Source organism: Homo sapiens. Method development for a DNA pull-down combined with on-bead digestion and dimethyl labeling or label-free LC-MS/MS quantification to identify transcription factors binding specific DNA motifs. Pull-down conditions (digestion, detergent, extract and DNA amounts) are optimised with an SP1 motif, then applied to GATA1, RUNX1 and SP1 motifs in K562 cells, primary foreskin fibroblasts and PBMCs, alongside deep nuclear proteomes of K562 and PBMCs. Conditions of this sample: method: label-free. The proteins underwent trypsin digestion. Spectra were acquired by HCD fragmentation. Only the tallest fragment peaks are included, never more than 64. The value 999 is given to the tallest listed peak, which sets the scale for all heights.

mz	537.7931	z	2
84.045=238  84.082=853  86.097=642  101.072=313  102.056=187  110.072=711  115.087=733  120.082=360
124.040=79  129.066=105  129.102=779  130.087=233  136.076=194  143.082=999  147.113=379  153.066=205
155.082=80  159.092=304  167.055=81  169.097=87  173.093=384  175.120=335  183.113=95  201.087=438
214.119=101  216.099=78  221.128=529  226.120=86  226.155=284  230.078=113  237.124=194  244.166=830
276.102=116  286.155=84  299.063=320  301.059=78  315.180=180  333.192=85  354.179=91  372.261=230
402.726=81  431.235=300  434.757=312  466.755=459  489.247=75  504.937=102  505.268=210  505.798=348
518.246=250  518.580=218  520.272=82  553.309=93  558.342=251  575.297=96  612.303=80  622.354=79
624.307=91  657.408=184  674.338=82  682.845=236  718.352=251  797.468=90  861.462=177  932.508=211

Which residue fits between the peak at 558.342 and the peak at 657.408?
The difference is 99.066, which corresponds to valine (V), residue mass 99.068.

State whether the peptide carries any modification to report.
Yes. To be listed: oxidation on M5.

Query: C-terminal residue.
K, that is, lysine.

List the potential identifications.
AAAGM[+15.9949]VWKPK [near certain, 99%]

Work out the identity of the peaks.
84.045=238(?)  84.082=853(immonium K-17)  86.097=642(?)  101.072=313(?)  102.056=187(?)  110.072=711(?)  115.087=733(a2)  120.082=360(?)
124.040=79(?)  129.066=105(?)  129.102=779(y1-18)  130.087=233(y1-17)  136.076=194(?)  143.082=999(b2)  147.113=379(y1)  153.066=205(?)
155.082=80(?)  159.092=304(immonium W)  167.055=81(?)  169.097=87(?)  173.093=384(?)  175.120=335(?)  183.113=95(?)  201.087=438(?)
214.119=101(b3)  216.099=78(?)  221.128=529(?)  226.120=86(?)  226.155=284(y2-18)  230.078=113(?)  237.124=194(?)  244.166=830(y2)
276.102=116(AGM[+15.9949] internal)  286.155=84(?)  299.063=320(?)  301.059=78(?)  315.180=180(?)  333.192=85(?)  354.179=91(b5-64)  372.261=230(y3)
402.726=81(y6^2)  431.235=300(y7^2)  434.757=312(y8-64^2)  466.755=459(y8^2)  489.247=75(?)  504.937=102(?)  505.268=210(?)  505.798=348(?)
518.246=250(?)  518.580=218(?)  520.272=82(?)  553.309=93(?)  558.342=251(y4)  575.297=96(?)  612.303=80(?)  622.354=79(?)
624.307=91(?)  657.408=184(y5)  674.338=82(?)  682.845=236(?)  718.352=251(?)  797.468=90(y7-64)  861.462=177(y7)  932.508=211(y8)

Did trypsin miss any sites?
Zero missed sites.

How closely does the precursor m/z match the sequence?
That is an error of +2.3 ppm, since the calculated m/z is 537.7919.

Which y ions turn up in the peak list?
y1, y2, y3, y4, y5, y6, y7 and y8.